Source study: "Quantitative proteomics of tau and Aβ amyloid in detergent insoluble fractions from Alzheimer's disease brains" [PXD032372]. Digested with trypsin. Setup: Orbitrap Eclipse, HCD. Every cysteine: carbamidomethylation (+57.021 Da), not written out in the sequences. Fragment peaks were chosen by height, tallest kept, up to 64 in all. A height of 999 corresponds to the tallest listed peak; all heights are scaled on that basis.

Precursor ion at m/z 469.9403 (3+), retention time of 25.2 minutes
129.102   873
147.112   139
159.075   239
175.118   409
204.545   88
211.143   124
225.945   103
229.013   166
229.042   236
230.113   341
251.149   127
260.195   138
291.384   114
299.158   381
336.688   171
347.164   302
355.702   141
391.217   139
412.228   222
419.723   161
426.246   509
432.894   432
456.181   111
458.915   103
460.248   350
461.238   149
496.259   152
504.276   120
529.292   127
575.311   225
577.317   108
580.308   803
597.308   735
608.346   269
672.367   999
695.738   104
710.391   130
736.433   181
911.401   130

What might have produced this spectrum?
RAPSPVKPASLER
Chance of being right: 0.99
Also possible: nothing close

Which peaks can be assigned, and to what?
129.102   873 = unknown
147.112   139 = unknown
159.075   239 = unknown
175.118   409 = y1
204.545   88 = unknown
211.143   124 = unknown
225.945   103 = unknown
229.013   166 = unknown
229.042   236 = unknown
230.113   341 = unknown
251.149   127 = unknown
260.195   138 = unknown
291.384   114 = unknown
299.158   381 = unknown
336.688   171 = y6++
347.164   302 = unknown
355.702   141 = unknown
391.217   139 = unknown
412.228   222 = b4
419.723   161 = unknown
426.246   509 = unknown
432.894   432 = unknown
456.181   111 = unknown
458.915   103 = unknown
460.248   350 = unknown
461.238   149 = unknown
496.259   152 = unknown
504.276   120 = y4
529.292   127 = unknown
575.311   225 = y5
577.317   108 = unknown
580.308   803 = unknown
597.308   735 = unknown
608.346   269 = b6
672.367   999 = y6
695.738   104 = unknown
710.391   130 = unknown
736.433   181 = b7
911.401   130 = unknown